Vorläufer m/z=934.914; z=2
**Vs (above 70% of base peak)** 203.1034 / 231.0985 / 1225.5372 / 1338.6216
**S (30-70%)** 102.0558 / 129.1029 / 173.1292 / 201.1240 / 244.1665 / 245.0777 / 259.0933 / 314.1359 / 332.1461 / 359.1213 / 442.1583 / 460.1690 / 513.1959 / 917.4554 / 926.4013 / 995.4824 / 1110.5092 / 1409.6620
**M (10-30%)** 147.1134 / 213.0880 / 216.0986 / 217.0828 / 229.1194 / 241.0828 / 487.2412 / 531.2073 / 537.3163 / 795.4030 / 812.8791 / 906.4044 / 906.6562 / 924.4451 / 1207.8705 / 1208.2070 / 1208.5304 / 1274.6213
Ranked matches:
- DENTALDDAEEESFRK [confident, 99%]
PTMs: none; Bond coverage: 11 of 15; Species: Homo sapiens; Observed mass: 1867.813 Da; Order taken from the database: D1-E2, S13-R15
Ions assigned:
102.0558 → imm. E
129.1029 → y1-H2O
147.1134 → y1
201.1240 → internal-LD-CO
216.0986 → internal-NT
217.0828 → a2
229.1194 → internal-LD
231.0985 → internal-EE-CO
241.0828 → internal-EE-H2O
245.0777 → b2
259.0933 → internal-EE
359.1213 → b3
442.1583 → b4-H2O
460.1690 → b4
513.1959 → b5-H2O
531.2073 → b5
537.3163 → y4
795.4030 → y6
812.8791 → y14++
924.4451 → y7
926.4013 → precursor-NH3++
995.4824 → y8
1110.5092 → y9
1225.5372 → y10
1338.6216 → y11
1409.6620 → y12

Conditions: The sample comes from Homo sapiens. Experimental condition: material: bladder tissue; method: LC-MS/MS, Q Exactive HF. Fragmentation technique: HCD.